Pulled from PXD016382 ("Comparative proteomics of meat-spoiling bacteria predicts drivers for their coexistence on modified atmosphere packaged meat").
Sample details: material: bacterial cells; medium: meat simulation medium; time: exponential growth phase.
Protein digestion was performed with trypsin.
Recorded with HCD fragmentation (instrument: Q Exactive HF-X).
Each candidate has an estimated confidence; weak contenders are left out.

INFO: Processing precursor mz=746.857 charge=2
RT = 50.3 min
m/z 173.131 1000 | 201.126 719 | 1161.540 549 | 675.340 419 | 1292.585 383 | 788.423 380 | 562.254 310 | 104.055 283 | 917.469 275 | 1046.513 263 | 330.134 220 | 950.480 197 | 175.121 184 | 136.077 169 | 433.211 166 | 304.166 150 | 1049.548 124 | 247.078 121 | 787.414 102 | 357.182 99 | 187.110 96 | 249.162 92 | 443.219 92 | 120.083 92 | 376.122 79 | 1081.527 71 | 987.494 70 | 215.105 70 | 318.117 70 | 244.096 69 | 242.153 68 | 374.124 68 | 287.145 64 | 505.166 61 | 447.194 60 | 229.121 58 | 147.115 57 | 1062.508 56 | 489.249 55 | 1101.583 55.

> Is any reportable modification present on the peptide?
The answer is no.

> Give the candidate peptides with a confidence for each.
SLMDEELLEEER, 0.99

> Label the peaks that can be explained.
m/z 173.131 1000 a2 | 201.126 719 b2 | 1161.540 549 y9 | 675.340 419 y5 | 1292.585 383 y10 | 788.423 380 y6 | 562.254 310 y4 | 104.055 283 M immonium | 917.469 275 y7 | 1046.513 263 y8 | 330.134 220 ? | 950.480 197 ? | 175.121 184 y1 | 136.077 169 ? | 433.211 166 y3 | 304.166 150 y2 | 1049.548 124 ? | 247.078 121 int MD | 787.414 102 ? | 357.182 99 ? | 187.110 96 ? | 249.162 92 ? | 443.219 92 ? | 120.083 92 ? | 376.122 79 int MDE | 1081.527 71 ? | 987.494 70 ? | 215.105 70 ? | 318.117 70 ? | 244.096 69 ? | 242.153 68 ? | 374.124 68 int DEE | 287.145 64 ? | 505.166 61 int MDEE | 447.194 60 b4 | 229.121 58 ? | 147.115 57 ? | 1062.508 56 ? | 489.249 55 ? | 1101.583 55 ?.

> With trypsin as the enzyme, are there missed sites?
Count: 0.

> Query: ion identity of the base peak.
Ion a2 is the peak at m/z 173.131: the first 2 residues (SL), charge 1+, minus CO.

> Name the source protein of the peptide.
ATP-dependent DNA helicase (pcrA, A0AB35FZY1, Leuconostoc gelidum), residues 591 to 602; number of other genes with the same peptide: 2.

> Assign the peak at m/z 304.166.
What appears at m/z 304.166 is y2, namely the last 2 residues (ER), charge 1+.